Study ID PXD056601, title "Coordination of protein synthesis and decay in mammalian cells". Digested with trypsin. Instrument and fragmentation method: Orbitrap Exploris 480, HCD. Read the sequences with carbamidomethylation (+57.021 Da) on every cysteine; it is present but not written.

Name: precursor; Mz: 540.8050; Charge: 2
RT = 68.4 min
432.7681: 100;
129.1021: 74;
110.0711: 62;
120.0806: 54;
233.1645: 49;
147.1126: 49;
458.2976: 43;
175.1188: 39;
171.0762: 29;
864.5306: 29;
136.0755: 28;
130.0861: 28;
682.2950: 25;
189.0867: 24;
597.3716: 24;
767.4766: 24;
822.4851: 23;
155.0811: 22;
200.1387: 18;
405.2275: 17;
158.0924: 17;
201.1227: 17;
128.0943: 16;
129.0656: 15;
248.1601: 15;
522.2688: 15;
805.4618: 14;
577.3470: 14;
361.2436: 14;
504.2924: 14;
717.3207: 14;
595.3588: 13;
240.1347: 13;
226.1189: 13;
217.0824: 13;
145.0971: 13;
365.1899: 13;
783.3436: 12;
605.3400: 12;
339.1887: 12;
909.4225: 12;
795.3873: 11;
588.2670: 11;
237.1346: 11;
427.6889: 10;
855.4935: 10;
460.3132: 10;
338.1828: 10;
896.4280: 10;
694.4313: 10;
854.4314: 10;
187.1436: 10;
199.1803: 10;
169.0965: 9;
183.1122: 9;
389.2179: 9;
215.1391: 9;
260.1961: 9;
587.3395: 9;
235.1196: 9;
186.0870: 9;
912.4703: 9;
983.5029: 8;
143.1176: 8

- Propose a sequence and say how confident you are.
  TDPGIHVTLK, very strong

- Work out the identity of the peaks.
  H immonium at 110.0711 | y1-H2O at 129.1021 | y1-NH3 at 130.0861 | y1 at 147.1126 | a2 at 189.0867 | b2 at 217.0824 | y2 at 260.1961 | HVT internal at 338.1828 | y3 at 361.2436 | y8++ at 432.7681 | y4 at 460.3132 | PGIHV internal at 504.2924 | y5 at 597.3716 | PGIHVT internal at 605.3400 | y7 at 767.4766 | y8 at 864.5306

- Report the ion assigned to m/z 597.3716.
  m/z 597.3716 is identified as y5, representing the last 5 residues (HVTLK), charge 1+.